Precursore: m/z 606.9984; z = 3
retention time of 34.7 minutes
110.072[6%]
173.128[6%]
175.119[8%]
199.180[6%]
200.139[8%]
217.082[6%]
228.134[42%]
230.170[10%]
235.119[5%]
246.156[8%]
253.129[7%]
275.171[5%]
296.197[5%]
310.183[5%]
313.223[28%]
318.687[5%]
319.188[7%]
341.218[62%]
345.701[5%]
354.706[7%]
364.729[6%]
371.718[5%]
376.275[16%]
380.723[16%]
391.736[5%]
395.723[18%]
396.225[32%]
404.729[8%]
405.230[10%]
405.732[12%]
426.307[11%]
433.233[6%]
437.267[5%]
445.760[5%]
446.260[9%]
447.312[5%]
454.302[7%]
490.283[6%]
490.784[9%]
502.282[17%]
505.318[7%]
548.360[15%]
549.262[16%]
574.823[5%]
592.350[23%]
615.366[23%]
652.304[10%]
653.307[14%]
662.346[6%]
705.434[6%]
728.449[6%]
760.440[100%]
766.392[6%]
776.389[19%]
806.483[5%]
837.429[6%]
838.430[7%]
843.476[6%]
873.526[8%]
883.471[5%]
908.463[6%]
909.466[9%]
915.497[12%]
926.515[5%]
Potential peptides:
  (+229.16)-SGQILDTVNISSEAR, probability 0.90
Mods: a TMT 6/10/11-plex tag on the N-terminus
Formula: C73[13C]4H132N21[15N]O28
Calculated monoisotopic mass: 1817.9686 Da
Bonds covered: 9 of 14
Stretches of unproven order: S1-Q3, T7-V8, S11-E13
Fragment ions:
mz,ion
175.119,y1
246.156,y2
549.262,y5
662.346,y6
776.389,y7
502.282,b3
615.366,b4
728.449,b5
843.476,b6
926.515,b7-H2O
230.170,whole tag

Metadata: The sample was taken from Oceanidesulfovibrio marinus. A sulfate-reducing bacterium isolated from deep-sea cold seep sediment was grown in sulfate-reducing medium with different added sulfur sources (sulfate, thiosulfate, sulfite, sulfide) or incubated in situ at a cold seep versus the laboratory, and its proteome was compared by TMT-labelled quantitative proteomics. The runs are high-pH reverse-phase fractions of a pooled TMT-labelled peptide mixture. Sample conditions: run type: fraction series; strain: CS1; material: cells. The proteins were cleaved with trypsin. Recorded with HCD fragmentation (instrument: Q Exactive Plus).